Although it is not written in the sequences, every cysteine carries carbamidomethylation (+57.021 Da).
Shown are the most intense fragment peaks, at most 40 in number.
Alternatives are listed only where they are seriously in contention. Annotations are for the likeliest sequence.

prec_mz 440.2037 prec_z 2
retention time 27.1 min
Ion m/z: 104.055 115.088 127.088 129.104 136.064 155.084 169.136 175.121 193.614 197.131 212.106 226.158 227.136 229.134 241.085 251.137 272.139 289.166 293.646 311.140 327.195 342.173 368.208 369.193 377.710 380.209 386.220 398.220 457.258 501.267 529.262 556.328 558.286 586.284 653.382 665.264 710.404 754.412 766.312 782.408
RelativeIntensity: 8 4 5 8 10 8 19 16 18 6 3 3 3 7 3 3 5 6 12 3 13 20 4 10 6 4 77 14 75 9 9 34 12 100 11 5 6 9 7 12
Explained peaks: y1 +R at 175.121, y5 at 665.264, y6 +T at 766.312, b2-H2O at 197.131, Imm-M at 104.055
Proposed sequence: ITDDEMR (prob. 90%)
PTMs: none
Chemical formula: C34H58N10O15S
Precursor mass error: +14.2 ppm
Intensity explained: 7%
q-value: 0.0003
Order taken from the database: D3-M6

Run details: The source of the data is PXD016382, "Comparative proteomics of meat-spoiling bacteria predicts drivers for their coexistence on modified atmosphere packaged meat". Experimental condition: material: bacterial cells; medium: meat simulation medium; time: exponential growth phase. Proteins were digested with trypsin. Instrument and fragmentation method: Q Exactive HF-X, HCD.